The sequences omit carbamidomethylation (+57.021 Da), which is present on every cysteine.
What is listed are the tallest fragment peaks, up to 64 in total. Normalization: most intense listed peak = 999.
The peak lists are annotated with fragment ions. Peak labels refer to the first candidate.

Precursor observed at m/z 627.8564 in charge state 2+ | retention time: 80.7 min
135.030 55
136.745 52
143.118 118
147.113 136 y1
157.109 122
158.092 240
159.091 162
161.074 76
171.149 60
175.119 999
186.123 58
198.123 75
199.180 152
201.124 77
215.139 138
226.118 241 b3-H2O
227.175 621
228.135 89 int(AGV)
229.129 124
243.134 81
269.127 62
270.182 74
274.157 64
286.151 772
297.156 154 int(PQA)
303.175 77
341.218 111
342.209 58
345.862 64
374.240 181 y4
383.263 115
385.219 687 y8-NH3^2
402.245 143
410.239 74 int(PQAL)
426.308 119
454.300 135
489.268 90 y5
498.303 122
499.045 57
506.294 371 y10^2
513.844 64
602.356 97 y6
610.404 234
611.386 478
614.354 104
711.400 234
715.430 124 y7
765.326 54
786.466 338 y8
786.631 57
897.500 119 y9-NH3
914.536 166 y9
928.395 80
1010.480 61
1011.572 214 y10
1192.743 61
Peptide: SGVPQALLDAGVK (confidence 99%)
Modifications: none
Formula: C55H95N15O18
Theoretical neutral mass: 1253.6980 Da
Precursor mass error: +0.2 ppm
Intensity explained: 32%
Backbone bonds with an ion: 8 of 12
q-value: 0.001
Protein match: Tartronate semialdehyde reductase (garR, Q1LMW1)
Observed mass: 1253.698 Da
Stretches of unproven order: S1-V3, A10-V12

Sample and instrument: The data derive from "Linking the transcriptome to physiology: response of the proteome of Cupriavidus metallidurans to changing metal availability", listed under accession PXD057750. The sample was sourced from Cupriavidus metallidurans CH34. Digestion protease: trypsin. Fragment spectra were generated by HCD and measured on Orbitrap Exploris 480.